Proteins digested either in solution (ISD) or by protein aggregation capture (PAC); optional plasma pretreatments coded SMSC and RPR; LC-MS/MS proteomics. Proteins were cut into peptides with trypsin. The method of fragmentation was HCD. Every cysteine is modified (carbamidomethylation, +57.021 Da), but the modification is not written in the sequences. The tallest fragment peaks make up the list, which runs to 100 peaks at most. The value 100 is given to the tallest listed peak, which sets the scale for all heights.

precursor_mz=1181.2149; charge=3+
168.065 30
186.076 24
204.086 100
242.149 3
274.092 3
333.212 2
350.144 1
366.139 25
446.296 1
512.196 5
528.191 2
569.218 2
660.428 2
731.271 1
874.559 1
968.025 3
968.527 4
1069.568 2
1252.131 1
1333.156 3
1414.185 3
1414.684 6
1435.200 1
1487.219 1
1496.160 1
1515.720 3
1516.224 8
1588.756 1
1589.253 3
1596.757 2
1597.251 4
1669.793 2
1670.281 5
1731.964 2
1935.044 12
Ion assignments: 333.212 y3+ +SVK | 446.296 y4+ +L | 660.428 y6+ +TL | 874.559 y8+ +TL | 242.149 b2+ +LQ | 168.065 HexNAc-2H2O | 186.076 HexNAc-H2O | 204.086 HexNAc | 366.139 HexHexNAc | 512.196 HexHexNAcFuc | 528.191 Hex2HexNAc | 968.025 Y1++ | 1069.568 Y2++ | 1731.964 Y0+ | 1935.044 Y1+ | 968.527 Y1++ isotope
Candidate peptides:
  LQLSNGN(+1809.67)MTLTLLSVK (strong, 90%)
Bond coverage: 5 of 15
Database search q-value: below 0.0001